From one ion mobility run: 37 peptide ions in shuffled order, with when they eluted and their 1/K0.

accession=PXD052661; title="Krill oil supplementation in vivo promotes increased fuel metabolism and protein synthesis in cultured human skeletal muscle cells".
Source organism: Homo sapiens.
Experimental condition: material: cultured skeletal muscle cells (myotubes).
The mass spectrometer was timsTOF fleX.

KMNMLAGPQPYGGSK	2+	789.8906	17.5	0.934
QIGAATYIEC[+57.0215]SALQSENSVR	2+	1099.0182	31.7	1.103
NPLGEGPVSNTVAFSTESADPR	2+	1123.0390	31.0	1.107
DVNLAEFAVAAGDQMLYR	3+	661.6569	57.3	0.883
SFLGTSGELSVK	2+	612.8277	27.3	0.868
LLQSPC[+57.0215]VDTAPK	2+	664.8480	18.9	0.898
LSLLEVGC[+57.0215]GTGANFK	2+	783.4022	35.2	0.938
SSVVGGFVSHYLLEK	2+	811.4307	36.0	1.022
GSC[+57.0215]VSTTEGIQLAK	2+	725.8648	19.8	0.934
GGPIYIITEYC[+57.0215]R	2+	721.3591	34.3	0.901
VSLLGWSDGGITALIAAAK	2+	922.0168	58.0	1.027
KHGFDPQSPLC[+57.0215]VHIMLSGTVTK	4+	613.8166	30.2	0.863
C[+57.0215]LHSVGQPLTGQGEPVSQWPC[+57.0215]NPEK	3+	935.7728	26.8	0.917
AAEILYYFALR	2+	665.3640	47.7	0.872
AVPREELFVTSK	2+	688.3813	19.5	0.875
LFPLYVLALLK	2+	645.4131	61.1	0.911
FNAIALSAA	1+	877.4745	33.1	1.236
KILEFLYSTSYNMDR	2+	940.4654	35.5	1.044
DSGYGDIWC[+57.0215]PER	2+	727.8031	28.9	0.886
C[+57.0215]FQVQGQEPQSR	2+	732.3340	13.0	0.905
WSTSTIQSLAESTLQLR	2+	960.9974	50.6	1.075
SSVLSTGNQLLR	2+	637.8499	25.9	0.860
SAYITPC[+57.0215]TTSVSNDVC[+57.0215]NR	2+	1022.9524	22.2	1.067
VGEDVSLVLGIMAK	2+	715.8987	47.6	0.905
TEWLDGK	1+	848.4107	16.1	1.202
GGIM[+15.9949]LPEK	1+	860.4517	16.9	1.219
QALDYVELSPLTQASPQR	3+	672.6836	37.7	0.880
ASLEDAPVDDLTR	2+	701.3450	26.3	0.886
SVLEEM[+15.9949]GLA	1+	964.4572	25.8	1.272
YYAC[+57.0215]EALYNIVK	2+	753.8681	35.3	0.934
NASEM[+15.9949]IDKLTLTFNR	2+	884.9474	29.7	1.013
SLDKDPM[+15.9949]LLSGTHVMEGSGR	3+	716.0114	21.9	0.860
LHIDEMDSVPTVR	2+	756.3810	25.8	0.930
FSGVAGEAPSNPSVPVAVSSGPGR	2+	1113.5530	28.4	1.085
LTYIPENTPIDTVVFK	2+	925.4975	43.6	1.035
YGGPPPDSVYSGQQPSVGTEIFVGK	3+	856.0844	35.5	0.860
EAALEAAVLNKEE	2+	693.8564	25.3	0.880